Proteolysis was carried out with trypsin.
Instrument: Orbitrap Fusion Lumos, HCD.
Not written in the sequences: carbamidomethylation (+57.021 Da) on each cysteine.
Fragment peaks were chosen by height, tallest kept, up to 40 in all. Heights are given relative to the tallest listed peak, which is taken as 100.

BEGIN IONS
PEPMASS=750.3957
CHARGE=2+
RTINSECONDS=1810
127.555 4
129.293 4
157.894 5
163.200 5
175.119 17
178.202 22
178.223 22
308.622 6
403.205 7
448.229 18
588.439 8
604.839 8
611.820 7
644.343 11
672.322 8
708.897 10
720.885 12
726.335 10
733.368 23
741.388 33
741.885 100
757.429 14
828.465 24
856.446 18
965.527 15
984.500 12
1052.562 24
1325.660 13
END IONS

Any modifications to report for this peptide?
Modifications to report: none.

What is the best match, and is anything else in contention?
SGFRSHALQLNNR
Probability correct: 99%

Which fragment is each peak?
175.119 y1 | 403.205 y3 | 644.343 y5 | 757.429 y6 | 828.465 y7 | 965.527 y8 | 1052.562 y9 | 604.839 y10²⁺ | 448.229 b4 | 672.322 b6 | 856.446 b8 | 984.500 b9 | 1325.660 b12 | 726.335 b7-NH3 | 741.388 precursor-H2O²⁺ | 741.885 precursor-NH3²⁺

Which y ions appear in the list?
y1, y3, y5, y6, y7, y8, y9 and y10.

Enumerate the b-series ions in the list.
b4, b6, b8, b9 and b12.

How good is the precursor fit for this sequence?
Theoretical m/z = 750.3949, thus error = +1.0 ppm.

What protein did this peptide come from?
Complement C4-B preproprotein (C4B, H9YW54), residues 1337 to 1349; it is shared, with other genes numbering 3.